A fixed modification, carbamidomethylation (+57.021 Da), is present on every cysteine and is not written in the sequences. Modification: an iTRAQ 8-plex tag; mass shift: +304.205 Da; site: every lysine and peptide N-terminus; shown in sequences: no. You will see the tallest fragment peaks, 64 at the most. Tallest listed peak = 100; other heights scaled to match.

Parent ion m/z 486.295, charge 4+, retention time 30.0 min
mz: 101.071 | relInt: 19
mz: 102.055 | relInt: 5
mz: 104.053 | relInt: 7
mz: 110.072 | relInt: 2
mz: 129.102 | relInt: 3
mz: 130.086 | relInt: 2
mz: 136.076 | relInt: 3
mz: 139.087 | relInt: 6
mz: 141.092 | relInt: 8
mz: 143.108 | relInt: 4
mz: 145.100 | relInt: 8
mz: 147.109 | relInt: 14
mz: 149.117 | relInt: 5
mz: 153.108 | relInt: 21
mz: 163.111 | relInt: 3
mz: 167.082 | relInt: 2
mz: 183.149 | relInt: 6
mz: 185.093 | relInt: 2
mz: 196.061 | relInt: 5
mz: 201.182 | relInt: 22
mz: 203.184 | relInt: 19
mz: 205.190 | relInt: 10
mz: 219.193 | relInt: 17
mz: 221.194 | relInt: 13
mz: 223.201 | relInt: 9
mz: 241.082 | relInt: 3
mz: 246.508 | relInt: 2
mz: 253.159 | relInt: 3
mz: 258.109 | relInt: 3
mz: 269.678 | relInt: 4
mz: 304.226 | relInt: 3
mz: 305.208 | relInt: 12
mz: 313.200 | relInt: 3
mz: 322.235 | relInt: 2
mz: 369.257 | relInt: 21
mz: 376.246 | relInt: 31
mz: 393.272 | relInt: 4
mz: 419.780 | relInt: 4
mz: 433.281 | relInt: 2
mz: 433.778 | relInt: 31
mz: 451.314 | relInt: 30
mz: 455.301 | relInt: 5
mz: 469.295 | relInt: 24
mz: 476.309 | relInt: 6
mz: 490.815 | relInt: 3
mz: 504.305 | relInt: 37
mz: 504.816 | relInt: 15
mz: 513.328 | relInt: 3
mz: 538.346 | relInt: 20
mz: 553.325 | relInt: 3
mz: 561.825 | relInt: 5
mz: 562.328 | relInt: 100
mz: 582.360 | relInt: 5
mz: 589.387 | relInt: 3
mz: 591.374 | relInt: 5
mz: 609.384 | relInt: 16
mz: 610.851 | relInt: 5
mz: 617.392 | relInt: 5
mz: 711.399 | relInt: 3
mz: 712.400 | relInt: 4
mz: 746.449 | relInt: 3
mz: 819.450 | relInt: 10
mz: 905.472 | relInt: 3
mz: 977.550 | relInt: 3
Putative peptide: KEAADPLASK, probability 99%
Theoretical neutral mass: 1941.1663 Da | Explained intensity: 45% | Neutral mass: 1941.151 Da | Residues the ladder does not order: none
Matched peaks:
102.055	Imm-E
258.109	internal AAD
269.678	y2++
305.208	whole tag
369.257	b1++
433.778	b2++
451.314	y1
469.295	b3++
504.816	b4++
538.346	y2
553.325	b5-H2O++
562.328	b5++
591.374	y3-H2O
609.384	y3
610.851	b6++

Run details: Origin (species): Capra hircus. The sample: strain: Anhui white goat; material: ovary; itraq mix: prepubertal and pubertal ovaries. The enzyme used for digestion was trypsin. What were the spectra measured on? Q Exactive HF.